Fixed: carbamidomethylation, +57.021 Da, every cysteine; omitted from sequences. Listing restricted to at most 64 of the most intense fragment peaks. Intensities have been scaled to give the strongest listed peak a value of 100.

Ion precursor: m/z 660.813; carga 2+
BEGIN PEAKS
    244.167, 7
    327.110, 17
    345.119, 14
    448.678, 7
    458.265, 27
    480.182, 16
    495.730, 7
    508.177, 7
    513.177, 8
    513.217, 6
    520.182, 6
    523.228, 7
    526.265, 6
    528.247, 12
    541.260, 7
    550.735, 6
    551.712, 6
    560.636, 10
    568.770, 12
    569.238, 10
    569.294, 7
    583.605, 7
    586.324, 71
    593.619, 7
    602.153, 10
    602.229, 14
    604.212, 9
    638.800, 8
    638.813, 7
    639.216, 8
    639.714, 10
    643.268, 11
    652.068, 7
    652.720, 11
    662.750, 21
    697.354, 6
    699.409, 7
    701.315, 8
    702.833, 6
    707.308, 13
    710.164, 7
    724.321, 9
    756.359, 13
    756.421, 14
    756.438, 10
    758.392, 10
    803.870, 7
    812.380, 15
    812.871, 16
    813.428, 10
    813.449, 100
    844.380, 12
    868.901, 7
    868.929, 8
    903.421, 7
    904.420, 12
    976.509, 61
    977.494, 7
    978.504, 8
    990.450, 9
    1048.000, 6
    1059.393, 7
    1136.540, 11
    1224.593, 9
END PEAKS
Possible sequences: {"PSCYGGIGAPVSR": "99%"}
Chemical formula: C56H89N17O18S
Calculated monoisotopic mass: 1319.6292 Da
Share of listed intensity explained: 45%
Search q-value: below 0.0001
Measured neutral mass: 1319.611 Da
Termini: one end was not made by the enzyme
Residues whose order the peaks leave open: P1-S2, G8-A9, P10-R13
Assignments: 327.11 (b3-H2O), 345.12 (b3), 458.27 (y4), 480.18 (a4), 508.18 (b4), 568.77 (y11^2), 569.29 (y6-NH3), 586.32 (y6), 604.21 (b6-H2O), 699.41 (y7), 756.44 (y8), 813.45 (y9), 976.51 (y10), 1136.54 (y11)

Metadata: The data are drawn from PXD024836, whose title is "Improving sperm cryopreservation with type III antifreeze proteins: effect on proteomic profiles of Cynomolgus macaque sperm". Sample conditions: organism: Macaca fascicularis; material: sperm. The protease here was trypsin. MS/MS acquired on timsTOF Pro.